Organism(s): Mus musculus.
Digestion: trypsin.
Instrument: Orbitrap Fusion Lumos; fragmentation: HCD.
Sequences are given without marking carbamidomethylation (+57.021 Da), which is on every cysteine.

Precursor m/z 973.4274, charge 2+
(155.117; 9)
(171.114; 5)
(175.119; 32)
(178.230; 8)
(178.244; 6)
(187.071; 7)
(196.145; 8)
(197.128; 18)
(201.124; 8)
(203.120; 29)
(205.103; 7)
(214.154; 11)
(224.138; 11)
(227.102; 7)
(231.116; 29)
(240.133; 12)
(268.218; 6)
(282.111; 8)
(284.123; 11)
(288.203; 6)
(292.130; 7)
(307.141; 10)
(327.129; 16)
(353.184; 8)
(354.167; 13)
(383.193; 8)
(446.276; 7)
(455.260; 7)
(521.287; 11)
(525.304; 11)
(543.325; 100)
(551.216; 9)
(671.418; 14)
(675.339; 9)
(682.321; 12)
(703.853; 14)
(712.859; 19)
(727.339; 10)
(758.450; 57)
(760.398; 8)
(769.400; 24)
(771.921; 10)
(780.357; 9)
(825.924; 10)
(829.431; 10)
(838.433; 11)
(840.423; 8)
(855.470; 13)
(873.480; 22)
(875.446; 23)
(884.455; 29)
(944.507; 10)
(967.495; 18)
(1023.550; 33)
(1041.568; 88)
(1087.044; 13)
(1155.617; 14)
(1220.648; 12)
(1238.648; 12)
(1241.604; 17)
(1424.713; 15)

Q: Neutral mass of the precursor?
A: Result 1944.840 Da; calc: (m/z − 1.00728) × 2.

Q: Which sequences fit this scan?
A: VMLGET(+79.97)NPADS(+79.97)KPGTIR - very strong

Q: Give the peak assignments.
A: 175.119 = y1; 203.120 = a2; 231.116 = b2; 284.123 = internal PAD; 288.203 = y2; 446.276 = y4; 543.325 = y5; 671.418 = y6; 727.339 = b7-H3PO4; 855.470 = y8-H3PO4; 1023.550 = y10-H3PO4

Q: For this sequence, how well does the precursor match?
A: Error in ppm: -0.8 (calculated m/z 973.4281).

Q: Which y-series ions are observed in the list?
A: y1, y2, y4, y5 and y6.